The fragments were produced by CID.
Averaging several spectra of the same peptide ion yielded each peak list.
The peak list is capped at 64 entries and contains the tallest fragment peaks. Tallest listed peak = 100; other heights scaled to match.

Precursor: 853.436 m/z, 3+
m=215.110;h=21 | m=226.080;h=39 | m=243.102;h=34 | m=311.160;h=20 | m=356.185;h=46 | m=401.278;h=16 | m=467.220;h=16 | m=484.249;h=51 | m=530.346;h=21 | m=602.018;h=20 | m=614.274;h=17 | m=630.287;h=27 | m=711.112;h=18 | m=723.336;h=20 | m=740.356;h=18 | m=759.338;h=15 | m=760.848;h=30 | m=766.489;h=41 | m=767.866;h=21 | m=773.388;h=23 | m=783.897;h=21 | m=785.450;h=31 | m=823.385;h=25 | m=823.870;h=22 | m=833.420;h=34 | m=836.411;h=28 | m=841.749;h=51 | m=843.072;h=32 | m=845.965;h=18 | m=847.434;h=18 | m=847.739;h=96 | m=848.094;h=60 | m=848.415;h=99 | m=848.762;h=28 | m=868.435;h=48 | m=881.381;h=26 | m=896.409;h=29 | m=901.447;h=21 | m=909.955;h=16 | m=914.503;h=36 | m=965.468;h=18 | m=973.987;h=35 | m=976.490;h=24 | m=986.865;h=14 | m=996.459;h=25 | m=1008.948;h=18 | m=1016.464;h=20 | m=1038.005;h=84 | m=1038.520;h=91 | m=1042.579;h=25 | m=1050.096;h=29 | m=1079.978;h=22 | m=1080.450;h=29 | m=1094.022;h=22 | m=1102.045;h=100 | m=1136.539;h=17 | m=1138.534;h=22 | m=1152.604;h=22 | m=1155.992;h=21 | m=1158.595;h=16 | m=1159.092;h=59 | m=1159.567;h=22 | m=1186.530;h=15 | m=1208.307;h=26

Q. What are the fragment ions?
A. 401.278 = y(3) +LLR, 785.450 = y(6) +QQQ, 909.955 = y(14)++, 973.987 = y(15)++ +Q, 1038.005 = y(16)++ +Q, 1102.045 = y(17)++ +Q, 1158.595 = y(18)++ +L, 243.102 = b(2) +NQ, 356.185 = b(3) +L, 484.249 = b(4) +Q, 740.356 = b(6) +QQ, 868.435 = b(7) +Q, 996.459 = b(8) +Q, 759.338 = b(12)++, 823.385 = b(13)++ +Q, 1152.604 = y(9)-NH3, 773.388 = y(12)-NH3++, 901.447 = y(14)-NH3++, 965.468 = y(15)-NH3++, 226.080 = b(2)-NH3, 467.220 = b(4)-NH3, 723.336 = b(6)-NH3, 215.110 = a(2), 847.434 = prec-H2O+++, 847.739 = prec-NH3+++, 1038.520 = y(16)++ iso1

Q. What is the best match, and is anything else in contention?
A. NQLQQQQQHQQQQQQQQLLR
Probability: 99%
Other possibilities: n/a

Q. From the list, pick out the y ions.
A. y3, y6, y14, y15, y16, y17 and y18.

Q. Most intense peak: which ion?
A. Identity of m/z 1102.045: y(17)++ - the last 17 residues (QQQQQHQQQQQQQQLLR), charge 2+.

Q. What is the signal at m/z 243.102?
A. m/z 243.102 is due to b(2), that is, the first 2 residues (NQ), charge 1+.